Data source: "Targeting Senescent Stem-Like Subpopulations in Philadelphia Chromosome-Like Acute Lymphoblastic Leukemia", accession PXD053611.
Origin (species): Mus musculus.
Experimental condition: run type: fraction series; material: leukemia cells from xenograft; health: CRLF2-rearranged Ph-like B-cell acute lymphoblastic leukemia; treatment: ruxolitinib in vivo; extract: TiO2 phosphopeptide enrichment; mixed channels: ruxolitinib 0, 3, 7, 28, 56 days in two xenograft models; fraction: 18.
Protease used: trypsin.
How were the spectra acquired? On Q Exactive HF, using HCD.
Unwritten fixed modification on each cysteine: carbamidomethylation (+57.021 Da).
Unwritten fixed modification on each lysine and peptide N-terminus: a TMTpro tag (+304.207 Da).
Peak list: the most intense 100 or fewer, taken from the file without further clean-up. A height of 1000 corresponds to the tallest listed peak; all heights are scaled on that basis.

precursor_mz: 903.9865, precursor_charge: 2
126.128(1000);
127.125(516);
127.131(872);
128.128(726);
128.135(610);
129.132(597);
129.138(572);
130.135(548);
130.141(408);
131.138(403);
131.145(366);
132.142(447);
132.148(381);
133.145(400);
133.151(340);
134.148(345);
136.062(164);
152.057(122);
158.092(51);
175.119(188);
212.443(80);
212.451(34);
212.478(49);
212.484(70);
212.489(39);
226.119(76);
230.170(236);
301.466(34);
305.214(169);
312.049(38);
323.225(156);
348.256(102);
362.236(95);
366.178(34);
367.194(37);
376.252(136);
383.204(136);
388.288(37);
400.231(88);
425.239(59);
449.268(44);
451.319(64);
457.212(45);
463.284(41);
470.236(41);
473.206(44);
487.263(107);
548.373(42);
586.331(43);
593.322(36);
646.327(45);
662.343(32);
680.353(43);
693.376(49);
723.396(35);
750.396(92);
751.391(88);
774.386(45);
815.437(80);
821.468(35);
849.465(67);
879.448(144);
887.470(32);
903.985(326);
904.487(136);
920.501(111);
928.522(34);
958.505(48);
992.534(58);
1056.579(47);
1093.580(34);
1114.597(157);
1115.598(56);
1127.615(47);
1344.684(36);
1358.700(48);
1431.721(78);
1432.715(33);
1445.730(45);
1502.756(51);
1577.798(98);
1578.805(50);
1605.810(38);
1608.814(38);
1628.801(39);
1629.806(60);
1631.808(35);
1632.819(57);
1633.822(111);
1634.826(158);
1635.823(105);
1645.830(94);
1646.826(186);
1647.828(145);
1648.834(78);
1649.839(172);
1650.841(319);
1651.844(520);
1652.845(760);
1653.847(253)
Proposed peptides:
  GSGSSAQITQVSPQR (prob. 99%)
Mods: only the fixed ones
Elemental formula: C68[13C]7H128N22[15N]2O27
Calculated mass: 1805.9556 Da
Mass error: +1.6 ppm
Explained intensity: 63%
Protein: Integrin beta-3 (Itgb3, O54890)
Protein's organism: Mus musculus
Observed mass: 1805.958 Da
Explained peaks: reporter (126.128) | reporter (127.125) | reporter (127.131) | reporter (128.128) | reporter (128.135) | reporter (129.132) | reporter (129.138) | reporter (130.135) | reporter (130.141) | reporter (131.138) | reporter (131.145) | reporter (132.142) | reporter (132.148) | reporter (133.145) | reporter (133.151) | reporter (134.148) | y1-NH3+ (158.092) | y1+ (175.119) | cleaved tag (305.214) | b1+ (362.236) | y3-NH3+ (383.204) | y3+ (400.231) | b2+ (449.268) | y4-NH3+ (470.236) | y4+ (487.263) | y5+ (586.331) | b4+ (593.322) | b5-H2O+ (662.343) | b5+ (680.353) | y7+ (815.437) | b7+ (879.448) | prec++ (903.985) | prec++ isotope (904.487) | y8+ (928.522) | b8+ (992.534) | y9+ (1056.579) | b9+ (1093.580) | y10+ (1127.615) | y13+ (1358.700) | y14+ (1445.730)